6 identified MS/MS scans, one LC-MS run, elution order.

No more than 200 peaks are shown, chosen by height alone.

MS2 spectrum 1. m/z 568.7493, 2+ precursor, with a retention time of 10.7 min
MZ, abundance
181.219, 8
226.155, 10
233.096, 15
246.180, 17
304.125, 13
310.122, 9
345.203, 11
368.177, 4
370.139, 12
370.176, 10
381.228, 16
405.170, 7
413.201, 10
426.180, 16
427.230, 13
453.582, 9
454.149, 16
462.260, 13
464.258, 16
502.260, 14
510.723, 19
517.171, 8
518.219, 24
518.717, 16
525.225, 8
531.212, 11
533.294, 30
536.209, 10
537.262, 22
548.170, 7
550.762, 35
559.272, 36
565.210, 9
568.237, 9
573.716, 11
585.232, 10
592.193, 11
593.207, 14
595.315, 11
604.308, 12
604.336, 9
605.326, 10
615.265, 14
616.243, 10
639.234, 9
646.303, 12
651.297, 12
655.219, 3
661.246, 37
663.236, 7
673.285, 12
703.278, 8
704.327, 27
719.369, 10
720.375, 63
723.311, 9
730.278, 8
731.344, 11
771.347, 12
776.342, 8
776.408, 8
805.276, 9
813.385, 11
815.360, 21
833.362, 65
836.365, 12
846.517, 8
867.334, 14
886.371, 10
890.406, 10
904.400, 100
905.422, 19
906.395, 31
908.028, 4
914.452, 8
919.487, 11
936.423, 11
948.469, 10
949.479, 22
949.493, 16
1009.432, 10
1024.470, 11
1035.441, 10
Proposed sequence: TMAEC[Carbamidomethyl]YHPK [99%]
Elemental formula: C48H73N13O15S2 | Calculated mass: 1135.4791 Da | Intensity explained: 26%
Matched peaks: y3 = 381.228; y5 = 704.327; y6 = 833.362; y7 = 904.400; y8 = 1035.441; y8 2+ = 518.219; b2 = 233.096; b5 = 593.207; y2-H2O = 226.155; y6-H2O = 815.360; a5 = 565.210; y8 2+ iso1 = 518.717

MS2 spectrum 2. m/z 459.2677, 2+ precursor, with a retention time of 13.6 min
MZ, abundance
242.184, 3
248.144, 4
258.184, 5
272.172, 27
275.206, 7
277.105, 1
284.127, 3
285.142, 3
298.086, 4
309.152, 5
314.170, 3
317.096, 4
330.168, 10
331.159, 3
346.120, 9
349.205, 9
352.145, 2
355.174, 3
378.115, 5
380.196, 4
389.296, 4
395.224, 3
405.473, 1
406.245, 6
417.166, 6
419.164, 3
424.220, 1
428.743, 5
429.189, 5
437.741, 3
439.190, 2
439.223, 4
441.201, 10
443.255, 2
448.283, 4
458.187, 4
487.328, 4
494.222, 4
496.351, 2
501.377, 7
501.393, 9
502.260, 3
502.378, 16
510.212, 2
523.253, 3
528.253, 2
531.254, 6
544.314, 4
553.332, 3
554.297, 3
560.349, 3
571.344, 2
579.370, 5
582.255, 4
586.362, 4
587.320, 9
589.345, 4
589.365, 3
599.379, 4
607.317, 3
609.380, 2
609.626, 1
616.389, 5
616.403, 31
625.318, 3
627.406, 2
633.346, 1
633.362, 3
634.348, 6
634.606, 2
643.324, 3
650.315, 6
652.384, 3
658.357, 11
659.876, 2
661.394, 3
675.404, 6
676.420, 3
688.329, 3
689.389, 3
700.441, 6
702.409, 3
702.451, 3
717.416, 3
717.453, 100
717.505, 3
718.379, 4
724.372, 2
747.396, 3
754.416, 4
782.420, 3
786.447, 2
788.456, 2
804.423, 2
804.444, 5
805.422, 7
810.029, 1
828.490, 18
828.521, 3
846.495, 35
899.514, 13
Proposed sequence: AETDLIKK [98%]
Elemental formula: C40H72N10O14 | Calculated mass: 916.5229 Da | Intensity explained: 38% | Organism: Flavobacterium johnsoniae
Matched peaks: y2 = 275.206; y4 = 501.377; y5 = 616.403; y6 = 717.453; y7 = 846.495; b4 = 417.166; b6 = 643.324; y2-NH3 = 258.184; y5-NH3 = 599.379; y7-H2O = 828.490; b3-H2O = 284.127; b6-H2O = 625.318; internal TDL = 330.168

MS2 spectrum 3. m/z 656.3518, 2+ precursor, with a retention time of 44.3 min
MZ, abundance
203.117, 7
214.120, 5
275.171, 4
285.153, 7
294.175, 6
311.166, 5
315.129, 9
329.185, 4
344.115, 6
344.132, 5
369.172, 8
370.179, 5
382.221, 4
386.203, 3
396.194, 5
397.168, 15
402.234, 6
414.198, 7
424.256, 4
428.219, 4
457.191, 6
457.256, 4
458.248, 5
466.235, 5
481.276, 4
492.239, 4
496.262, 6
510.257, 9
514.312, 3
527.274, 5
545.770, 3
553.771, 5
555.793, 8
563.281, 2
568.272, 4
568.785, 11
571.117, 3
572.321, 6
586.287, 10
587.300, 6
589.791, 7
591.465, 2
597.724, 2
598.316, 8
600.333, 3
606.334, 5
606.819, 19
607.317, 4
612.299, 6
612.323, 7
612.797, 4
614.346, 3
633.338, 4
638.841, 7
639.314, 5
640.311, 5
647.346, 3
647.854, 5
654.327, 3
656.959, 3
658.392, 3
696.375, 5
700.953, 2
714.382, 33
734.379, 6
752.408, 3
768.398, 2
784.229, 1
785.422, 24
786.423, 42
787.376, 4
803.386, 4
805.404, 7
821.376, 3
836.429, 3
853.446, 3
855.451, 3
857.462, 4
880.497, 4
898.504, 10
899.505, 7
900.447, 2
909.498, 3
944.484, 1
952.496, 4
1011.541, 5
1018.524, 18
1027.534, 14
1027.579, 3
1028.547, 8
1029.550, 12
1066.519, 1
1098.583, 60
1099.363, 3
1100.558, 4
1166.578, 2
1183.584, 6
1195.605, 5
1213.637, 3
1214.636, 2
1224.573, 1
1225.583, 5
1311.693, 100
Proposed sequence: VNAEIAKEYFK [99%]
Elemental formula: C61H94N14O18 | Calculated mass: 1310.6871 Da | Intensity explained: 53% | Organism: Flavobacterium johnsoniae
Matched peaks: y2 = 294.175; y4 = 586.287; y5 = 714.382; y6 = 785.422; y7 = 898.504; y8 = 1027.534; y9 = 1098.583; y10 2+ = 606.819; b2 = 214.120; b3 = 285.153; b4 = 414.198; b5 = 527.274; b6 = 598.316; b8 = 855.451; b9 = 1018.524; y4-H2O = 568.272; y5-H2O = 696.375; y6-NH3 = 768.398; y7-H2O = 880.497; y10-NH3 = 1195.605; b4-H2O = 396.194; b4-NH3 = 397.168; b5-NH3 = 510.257; a4 = 386.203; prec-H2O 2+ = 647.346; prec = 1311.693; internal NAE = 315.129; y10 2+ iso1 = 607.317; prec-H2O 2+ iso1 = 647.854; y7 iso1 = 899.505

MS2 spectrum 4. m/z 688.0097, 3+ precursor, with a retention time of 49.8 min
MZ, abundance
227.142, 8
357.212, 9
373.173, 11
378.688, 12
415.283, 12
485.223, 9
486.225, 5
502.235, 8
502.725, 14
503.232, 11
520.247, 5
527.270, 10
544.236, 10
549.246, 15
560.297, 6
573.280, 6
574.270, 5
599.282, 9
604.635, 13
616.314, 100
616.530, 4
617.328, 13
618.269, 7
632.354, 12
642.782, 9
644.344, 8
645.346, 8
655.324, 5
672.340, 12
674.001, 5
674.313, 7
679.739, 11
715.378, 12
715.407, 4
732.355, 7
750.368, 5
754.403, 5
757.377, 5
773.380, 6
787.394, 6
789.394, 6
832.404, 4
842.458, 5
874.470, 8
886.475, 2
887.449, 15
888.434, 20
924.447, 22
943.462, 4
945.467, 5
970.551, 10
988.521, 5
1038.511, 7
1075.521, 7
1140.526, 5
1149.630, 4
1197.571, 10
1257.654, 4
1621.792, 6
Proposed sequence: ITPMTATAVTSTGDVGAAQNR [90%]
Elemental formula: C84H144N26O32S | Calculated mass: 2061.0161 Da | Intensity explained: 33% | Organism: Flavobacterium johnsoniae
Matched peaks: y6 = 616.314; y7 = 715.378; y9 = 887.449; y11 = 1075.521; y19 2+ = 924.447; b8 = 787.394; b9 = 886.475; y6-NH3 = 599.282; internal TGDV = 373.173; internal PMTAT = 502.235

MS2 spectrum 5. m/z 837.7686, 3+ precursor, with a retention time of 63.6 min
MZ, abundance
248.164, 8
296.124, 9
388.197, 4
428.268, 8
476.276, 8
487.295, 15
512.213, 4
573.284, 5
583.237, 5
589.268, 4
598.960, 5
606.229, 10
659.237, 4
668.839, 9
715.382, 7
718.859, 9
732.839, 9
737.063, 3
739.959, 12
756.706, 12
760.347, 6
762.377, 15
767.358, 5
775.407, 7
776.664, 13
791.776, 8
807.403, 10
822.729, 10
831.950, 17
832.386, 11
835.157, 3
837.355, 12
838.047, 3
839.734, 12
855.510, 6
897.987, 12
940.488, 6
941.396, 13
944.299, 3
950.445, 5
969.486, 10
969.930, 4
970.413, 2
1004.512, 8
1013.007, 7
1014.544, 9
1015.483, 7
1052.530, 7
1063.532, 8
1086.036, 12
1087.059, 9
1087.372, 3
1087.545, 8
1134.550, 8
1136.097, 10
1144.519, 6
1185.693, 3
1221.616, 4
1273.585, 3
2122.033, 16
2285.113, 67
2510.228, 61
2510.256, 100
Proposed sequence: LIYDQSELITNEANYKEAIQR [90%]
Elemental formula: C110H175N29O38 | Calculated mass: 2510.2653 Da | Intensity explained: 28% | Organism: Flavobacterium johnsoniae
Matched peaks: y4 = 487.295; y10 = 1221.616; y12 2+ = 718.859; y13 2+ = 775.407; y14 2+ = 831.950; y18 = 2122.033; y19 = 2285.113; y19 3+ = 762.377; b17 2+ = 1013.007; y8-NH3 = 1004.512; y18-H2O 2+ = 1052.530; y19-NH3 2+ = 1134.550; b7-NH3 = 832.386

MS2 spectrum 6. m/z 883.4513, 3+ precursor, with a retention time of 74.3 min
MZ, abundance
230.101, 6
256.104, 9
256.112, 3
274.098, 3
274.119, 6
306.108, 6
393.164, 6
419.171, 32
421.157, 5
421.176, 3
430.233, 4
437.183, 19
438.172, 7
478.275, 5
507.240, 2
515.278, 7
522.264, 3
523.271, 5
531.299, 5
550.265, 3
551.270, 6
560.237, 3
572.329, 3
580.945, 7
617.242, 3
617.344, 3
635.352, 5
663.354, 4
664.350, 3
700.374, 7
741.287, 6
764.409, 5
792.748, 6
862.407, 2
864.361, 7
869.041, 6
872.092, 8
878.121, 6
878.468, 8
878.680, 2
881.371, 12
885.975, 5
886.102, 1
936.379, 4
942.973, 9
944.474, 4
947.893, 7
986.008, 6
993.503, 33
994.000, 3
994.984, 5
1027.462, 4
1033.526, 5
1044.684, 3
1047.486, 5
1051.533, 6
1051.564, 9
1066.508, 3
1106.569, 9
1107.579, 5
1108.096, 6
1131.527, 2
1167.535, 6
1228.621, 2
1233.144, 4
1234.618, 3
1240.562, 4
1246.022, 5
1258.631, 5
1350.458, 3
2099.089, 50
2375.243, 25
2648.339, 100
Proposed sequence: WSYILTDGENVIQTAEKNPISNR [90%]
Elemental formula: C116H182N32O39 | Calculated mass: 2647.3242 Da | Intensity explained: 55% | Organism: Flavobacterium johnsoniae
Matched peaks: y6 = 700.374; y17 2+ = 942.973; y18 2+ = 993.503; y19 = 2099.089; y20 2+ = 1106.569; y21 = 2375.243; b2 = 274.119; b3 = 437.183; b4 = 550.265; b5 = 663.354; b6 = 764.409; b2-H2O = 256.104; b3-H2O = 419.171; b9-H2O = 1047.486; b22-H2O 2+ = 1228.621; prec = 2648.339; internal TAEK = 430.233; y18 2+ iso1 = 994.000

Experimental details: Sample organism: Flavobacterium johnsoniae. Sample conditions: medium: CYE medium. Digested with trypsin. Mass spectrometer: timsTOF Pro.